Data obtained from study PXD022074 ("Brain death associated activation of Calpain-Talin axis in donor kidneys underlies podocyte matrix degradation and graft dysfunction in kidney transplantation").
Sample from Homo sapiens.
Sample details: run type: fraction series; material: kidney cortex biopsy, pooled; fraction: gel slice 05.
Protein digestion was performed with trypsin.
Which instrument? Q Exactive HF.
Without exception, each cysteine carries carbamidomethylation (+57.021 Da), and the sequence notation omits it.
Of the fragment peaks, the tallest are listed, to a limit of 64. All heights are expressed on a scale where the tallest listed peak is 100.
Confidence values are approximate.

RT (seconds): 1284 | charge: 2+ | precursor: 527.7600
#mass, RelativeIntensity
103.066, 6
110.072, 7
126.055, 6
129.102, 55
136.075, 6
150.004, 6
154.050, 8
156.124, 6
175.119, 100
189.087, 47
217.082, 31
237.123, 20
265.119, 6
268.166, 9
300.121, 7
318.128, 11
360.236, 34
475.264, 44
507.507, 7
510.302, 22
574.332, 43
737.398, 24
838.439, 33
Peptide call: SETYVN[+0.9840]GKR
Match confidence: 0.99
Mods: deamidation on N6
Monoisotopic mass: 1053.5091 Da
Backbone bonds with an ion: 6 of 8
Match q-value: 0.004
From protein: Kinesin-like protein KIF1B (KIF1B, O60333)
Measured neutral mass: 1053.505 Da
Peaks accounted for: y1+ = 175.119 | a2+ = 189.087 | y4+ = 475.264 | y5+ = 574.332 | y3+ = 360.236 | y7+ = 838.439 | b2+ = 217.082 | y6+ = 737.398 | internal-TY-CO = 237.123 | b3+ = 318.128 | b3-H2O+ = 300.121 | Imm-Y = 136.075 | internal-TY = 265.119